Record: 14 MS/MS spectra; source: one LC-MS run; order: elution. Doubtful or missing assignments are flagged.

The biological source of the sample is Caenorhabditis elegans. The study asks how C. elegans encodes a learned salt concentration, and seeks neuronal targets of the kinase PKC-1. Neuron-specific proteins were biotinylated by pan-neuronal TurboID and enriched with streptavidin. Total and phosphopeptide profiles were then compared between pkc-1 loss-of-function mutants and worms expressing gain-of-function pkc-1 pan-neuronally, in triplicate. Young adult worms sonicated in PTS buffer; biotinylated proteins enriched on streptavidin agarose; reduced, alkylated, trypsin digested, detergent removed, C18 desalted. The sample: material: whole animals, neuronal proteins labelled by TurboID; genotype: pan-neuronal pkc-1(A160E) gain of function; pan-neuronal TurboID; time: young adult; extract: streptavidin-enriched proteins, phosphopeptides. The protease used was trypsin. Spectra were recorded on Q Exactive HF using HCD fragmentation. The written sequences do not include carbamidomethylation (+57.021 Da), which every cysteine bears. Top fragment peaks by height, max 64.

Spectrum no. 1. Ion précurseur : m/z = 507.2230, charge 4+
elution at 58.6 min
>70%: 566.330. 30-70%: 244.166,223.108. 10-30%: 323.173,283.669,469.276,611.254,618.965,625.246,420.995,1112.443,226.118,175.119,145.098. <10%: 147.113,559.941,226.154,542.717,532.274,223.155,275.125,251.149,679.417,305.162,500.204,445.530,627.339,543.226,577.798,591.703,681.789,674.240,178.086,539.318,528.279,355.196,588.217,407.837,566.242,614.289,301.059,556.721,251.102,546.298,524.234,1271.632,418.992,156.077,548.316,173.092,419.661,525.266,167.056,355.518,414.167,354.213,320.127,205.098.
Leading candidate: SYS[Phospho]HEHDHHHLPPQPK 0.85; or S[Phospho]YSHEHDHHHLPPQPK 0.15
Too few site-determining ions to place the modification firmly.
Mods: phosphorylation on S3
Molecular formula: C86H121N28O28P
Calculated mass: 2024.8643 Da
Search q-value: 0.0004
Peak labels under the best match:
  566.330 y5
  244.166 y2
  223.108 a2
  323.173 int. PPQ
  283.669 y5++
  469.276 y4
  625.246 b10-H3PO4++
  226.118 int. PQ
  147.113 y1
  226.154 y2-H2O
  223.155 int. HL-CO
  275.125 int. HH
  251.149 int. HL
  679.417 y6
  681.789 b11-H3PO4++
  674.240 b10++
  355.196 y3-NH3
  556.721 b9-H3PO4++
  251.102 b2
  419.661 b7-H3PO4++
  525.266 int. HHHL
  354.213 y3-H2O
  320.127 b3-H3PO4

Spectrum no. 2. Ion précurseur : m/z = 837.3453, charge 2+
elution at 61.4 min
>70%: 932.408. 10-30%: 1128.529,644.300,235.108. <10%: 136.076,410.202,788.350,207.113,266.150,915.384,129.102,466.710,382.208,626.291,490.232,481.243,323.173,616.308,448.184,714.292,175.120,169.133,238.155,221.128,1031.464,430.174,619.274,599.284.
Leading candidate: YASGS[Phospho]PVPSEENSNR 0.95
Mods: phosphorylation on S5
Molecular formula: C65H101N20O30P
Calculated mass: 1672.6730 Da
Peak labels:
  932.408 y8
  1128.529 y10
  644.300 b7-H3PO4
  235.108 b2
  136.076 imm(Y)
  788.350 precursor-H3PO4++
  207.113 a2
  915.384 y8-NH3
  466.710 y8++
  490.232 y4
  448.184 b5-H3PO4
  175.120 y1
  1031.464 y9
  619.274 y5
  599.284 y11-H3PO4++

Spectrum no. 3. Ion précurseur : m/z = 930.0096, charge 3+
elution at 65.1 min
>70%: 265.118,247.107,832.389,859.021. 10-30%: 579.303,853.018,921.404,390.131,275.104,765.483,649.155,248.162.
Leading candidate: EYDDNDDETRS[Phospho]EAGDS[Phospho]HITETTK 0.20; or EYDDNDDET[Phospho]RSEAGDS[Phospho]HITETTK 0.10; or EYDDNDDET[Phospho]RS[Phospho]EAGDSHITETTK 0.10; or another sequence or form 0.60
Too few site-determining ions to place the modification firmly.
Peak labels under the best match:
  265.118 a2
  579.303 y5
  390.131 b3-H2O
  275.104 b2-H2O
  248.162 y2

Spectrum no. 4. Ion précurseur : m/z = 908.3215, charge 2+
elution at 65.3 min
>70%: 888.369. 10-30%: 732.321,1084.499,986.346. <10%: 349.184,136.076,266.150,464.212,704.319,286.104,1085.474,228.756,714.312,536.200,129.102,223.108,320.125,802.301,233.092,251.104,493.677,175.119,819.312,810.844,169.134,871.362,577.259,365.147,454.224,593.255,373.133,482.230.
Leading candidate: YSSES[Phospho]PVPS[Phospho]EEDSSR 0.65; or YSS[Phospho]ESPVPS[Phospho]EEDSSR 0.30
Too few site-determining ions to place the modification firmly.
Peak labels under the best match:
  888.369 y8-H3PO4
  732.321 b7-H3PO4
  1084.499 y10-H3PO4
  986.346 y8
  349.184 y3
  136.076 imm(Y)
  464.212 y4
  536.200 b5-H3PO4
  223.108 a2
  320.125 b3-H2O
  233.092 b2-H2O
  251.104 b2
  493.677 y8++
  175.119 y1
  593.255 y5

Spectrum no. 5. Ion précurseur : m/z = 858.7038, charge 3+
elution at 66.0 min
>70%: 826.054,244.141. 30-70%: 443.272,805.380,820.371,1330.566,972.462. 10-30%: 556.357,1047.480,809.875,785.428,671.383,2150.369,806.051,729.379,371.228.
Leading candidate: KLEETQNENEDVDM[Oxidation]NDIAKS[Phospho]R 0.99
Mods: oxidation on M14 and phosphorylation on S20
Molecular formula: C99H165N30O46PS
Calculated mass: 2573.0953 Da
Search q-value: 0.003
Peak labels:
  826.054 precursor-H3PO4+++
  244.141 y2-H3PO4
  443.272 y4-H3PO4
  1330.566 b11
  972.462 b8
  556.357 y5-H3PO4
  1047.480 y9-H3PO4
  785.428 y7-H3PO4
  671.383 y6-H3PO4
  729.379 b6
  371.228 b3

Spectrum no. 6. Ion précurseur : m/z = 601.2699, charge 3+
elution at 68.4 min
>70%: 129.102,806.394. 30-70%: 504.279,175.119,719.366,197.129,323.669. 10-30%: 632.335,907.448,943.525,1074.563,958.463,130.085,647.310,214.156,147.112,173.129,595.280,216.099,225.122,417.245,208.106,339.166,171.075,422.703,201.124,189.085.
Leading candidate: QLNTSS[Phospho]PSTSSQSLER 0.65; or QLNTS[Phospho]SPSTSSQSLER 0.15; or QLNTSSPS[Phospho]TSSQSLER 0.05; or another sequence or form 0.15
Too few site-determining ions to place the modification firmly.
Peak labels under the best match:
  806.394 y7
  504.279 y4
  175.119 y1
  719.366 y6
  632.335 y5
  907.448 y8
  214.156 a2
  173.129 int. SL-CO
  216.099 int. NT
  225.122 b2-NH3
  417.245 y3
  339.166 b3-NH3
  171.075 int. TS-H2O
  201.124 int. SL
  189.085 int. TS

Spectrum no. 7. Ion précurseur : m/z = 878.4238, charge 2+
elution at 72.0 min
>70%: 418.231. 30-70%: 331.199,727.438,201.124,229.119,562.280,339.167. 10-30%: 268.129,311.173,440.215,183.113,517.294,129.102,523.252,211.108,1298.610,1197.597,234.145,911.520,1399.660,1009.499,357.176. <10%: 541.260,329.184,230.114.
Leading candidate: EVGATTSTTT[Phospho]PIVSPSK 0.70; or EVGATTSTT[Phospho]TPIVSPSK 0.30
Too few site-determining ions to place the modification firmly.
Peak labels under the best match:
  418.231 y4
  331.199 y3
  727.438 y7
  201.124 a2
  229.119 b2
  339.167 b4-H2O
  268.129 b3-H2O
  440.215 b5-H2O
  517.294 y5
  129.102 y1-H2O
  211.108 b2-H2O
  1298.610 y12
  1197.597 y11
  234.145 y2
  911.520 y9-H3PO4
  1399.660 y13
  1009.499 y9
  357.176 b4
  541.260 b6-H2O
  329.184 a4
  230.114 int. GAT

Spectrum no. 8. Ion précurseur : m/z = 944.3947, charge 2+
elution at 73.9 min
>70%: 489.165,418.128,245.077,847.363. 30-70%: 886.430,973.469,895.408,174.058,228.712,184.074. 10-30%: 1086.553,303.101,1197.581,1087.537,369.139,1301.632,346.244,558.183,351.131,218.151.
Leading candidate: [Acetyl]-MEDASQLSNS[Phospho]QNDKAK 0.90; or [Acetyl]-MEDASQLS[Phospho]NSQNDKAK 0.10
Too few site-determining ions to place the modification firmly.
Mods: acetylation on the N-terminus and phosphorylation on S10
Molecular formula: C71H119N22O34PS
Calculated mass: 1886.7717 Da
Peak labels under the best match:
  489.165 b4
  418.128 b3
  245.077 int. ED
  886.430 y8-H3PO4
  973.469 y9-H3PO4
  895.408 precursor-H3PO4++
  174.058 b1
  1086.553 y10-H3PO4
  303.101 b2
  346.244 y3
  558.183 b5-H2O
  218.151 y2

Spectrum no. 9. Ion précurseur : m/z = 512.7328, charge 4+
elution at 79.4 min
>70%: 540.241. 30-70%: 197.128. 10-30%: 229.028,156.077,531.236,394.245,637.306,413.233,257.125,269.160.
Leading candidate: QLAVYNS[Phospho]LPTDDEKHTH 0.25; or QLAVY[Phospho]NSLPTDDEKHTH 0.25; or QLAVYNSLPT[Phospho]DDEKHTH 0.05; or another sequence or form 0.45
Too few site-determining ions to place the modification firmly.
Peak labels under the best match:
  540.241 y9++
  156.077 y1
  531.236 y9-H2O++
  394.245 b4-H2O
  257.125 y2

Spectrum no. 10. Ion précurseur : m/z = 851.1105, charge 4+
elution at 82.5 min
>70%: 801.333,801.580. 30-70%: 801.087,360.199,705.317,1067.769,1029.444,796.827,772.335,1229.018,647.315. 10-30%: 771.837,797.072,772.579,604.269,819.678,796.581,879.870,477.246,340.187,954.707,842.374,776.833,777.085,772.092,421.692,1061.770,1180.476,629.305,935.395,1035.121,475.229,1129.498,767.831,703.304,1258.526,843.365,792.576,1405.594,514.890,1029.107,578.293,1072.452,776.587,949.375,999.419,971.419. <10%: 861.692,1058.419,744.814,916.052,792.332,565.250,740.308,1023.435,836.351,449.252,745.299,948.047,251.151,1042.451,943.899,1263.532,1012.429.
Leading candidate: SIPEIHTS[Phospho]PSEEQQSEHFESAEHTEDQGR 0.65; or S[Phospho]IPEIHTSPSEEQQSEHFESAEHTEDQGR 0.30; or SIPEIHT[Phospho]SPSEEQQSEHFESAEHTEDQGR 0.05
Too few site-determining ions to place the modification firmly.
Peak labels under the best match:
  801.333 y27++++ iso1
  801.580 y27++++ iso2
  801.087 y27++++
  360.199 y3
  705.317 y6
  1067.769 y27+++
  772.335 y13++ iso1
  1229.018 y21++
  771.837 y13++
  604.269 y5
  819.678 y21+++
  879.870 y15++
  477.246 int. PEIH
  340.187 int. IPE
  954.707 y24+++
  842.374 y7
  421.692 y7++
  1180.476 b20++
  935.395 y16-NH3++
  475.229 y4
  1129.498 b10
  703.304 y12++
  1258.526 b11
  1405.594 y12
  514.890 y13+++
  578.293 int. PEIHT
  1072.452 b18++
  999.419 y17-NH3++
  971.419 y8
  565.250 b10++
  836.351 y14++
  1042.451 b9
  943.899 y16++
  1263.532 y22-H3PO4++

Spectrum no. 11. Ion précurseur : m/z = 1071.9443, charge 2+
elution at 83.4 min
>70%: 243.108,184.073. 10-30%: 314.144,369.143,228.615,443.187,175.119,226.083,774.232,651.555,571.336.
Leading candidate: NQAEYDQGSVM[Oxidation]AGGTYS[Phospho]LR 0.20; or NQAEYDQGSVM[Oxidation]AGGT[Phospho]YSLR 0.15; or NQAEYDQGS[Phospho]VM[Oxidation]AGGTYSLR 0.15; or NQAEYDQGSVM[Oxidation]AGGTY[Phospho]SLR 0.05; or another sequence or form 0.45
Too few site-determining ions to place the modification firmly.
Peak labels under the best match:
  243.108 b2
  314.144 b3
  443.187 b4
  175.119 y1
  226.083 b2-NH3

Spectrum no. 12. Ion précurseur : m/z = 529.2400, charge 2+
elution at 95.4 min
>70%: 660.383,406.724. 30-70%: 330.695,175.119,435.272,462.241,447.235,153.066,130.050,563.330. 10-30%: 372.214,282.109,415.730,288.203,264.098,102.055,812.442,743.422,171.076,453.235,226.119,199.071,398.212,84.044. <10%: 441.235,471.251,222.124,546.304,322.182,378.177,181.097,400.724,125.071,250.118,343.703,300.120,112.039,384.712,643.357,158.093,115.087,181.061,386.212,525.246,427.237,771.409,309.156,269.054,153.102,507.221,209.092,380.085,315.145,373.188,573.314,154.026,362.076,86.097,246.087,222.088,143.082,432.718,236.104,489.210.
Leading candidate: [Acetyl]-SST[Phospho]PQFLR 0.98
Mods: acetylation on the N-terminus and phosphorylation on T3
Molecular formula: C43H69N12O17P
Calculated mass: 1056.4641 Da
Peak labels:
  660.383 y5
  330.695 y5++
  175.119 y1
  435.272 y3
  130.050 b1
  563.330 y4
  372.214 y6-H3PO4++
  415.730 y7-H3PO4++
  288.203 y2
  102.055 a1
  743.422 y6-H3PO4
  226.119 int. PQ
  199.071 b2-H2O
  84.044 imm(Q-NH3)
  546.304 y4-NH3
  322.182 y5-NH3++
  300.120 b3-H3PO4
  643.357 y5-NH3
  158.093 y1-NH3
  269.054 int. ST[Phospho]
  380.085 b3-H2O
  373.188 int. PQF
  86.097 imm(L/I)

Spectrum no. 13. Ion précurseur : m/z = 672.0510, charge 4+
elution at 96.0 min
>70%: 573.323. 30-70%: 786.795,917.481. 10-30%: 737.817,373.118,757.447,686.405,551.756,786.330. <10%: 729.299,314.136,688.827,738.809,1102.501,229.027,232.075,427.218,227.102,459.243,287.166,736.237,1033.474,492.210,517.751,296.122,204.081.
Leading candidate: NKGEART[Phospho]PVS[Phospho]PCDPVCAIPESIK 0.90
Mods: phosphorylation on T7 and phosphorylation on S10
Molecular formula: C106H179N31O42P2S2
Calculated mass: 2684.1741 Da
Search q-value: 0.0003
Peak labels:
  573.323 y5
  786.795 b13++
  917.481 y8
  737.817 b13-H3PO4++
  373.118 int. PCD
  757.447 y7
  686.405 y6
  551.756 b10-H3PO4++
  786.330 b14-H3PO4++
  729.299 b12++
  314.136 int. PES
  1102.501 b10-H3PO4
  232.075 int. CA
  427.218 int. IPES
  227.102 int. PE
  459.243 y8++
  287.166 y5++
  736.237 int. PVS[Phospho]PCD
  1033.474 b9
  296.122 int. PES-H2O
  204.081 int. CA-CO

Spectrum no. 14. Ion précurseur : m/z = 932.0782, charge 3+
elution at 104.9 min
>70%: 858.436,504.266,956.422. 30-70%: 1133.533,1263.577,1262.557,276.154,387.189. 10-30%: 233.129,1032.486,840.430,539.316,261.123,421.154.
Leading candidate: KIDS[Phospho]LSTMPYCGVETDENAVVEEK 0.55; or KIDSLS[Phospho]TMPYCGVETDENAVVEEK 0.25; or KIDSLST[Phospho]MPYCGVETDENAVVEEK 0.05
Too few site-determining ions to place the modification firmly.
Peak labels under the best match:
  858.436 b8-H3PO4
  504.266 y4
  956.422 b8
  1133.533 y10
  1262.557 y11
  276.154 y2
  387.189 y3-H2O
  233.129 int. PY-CO
  1032.486 y9
  539.316 b5-H3PO4
  261.123 int. PY
  421.154 int. PYC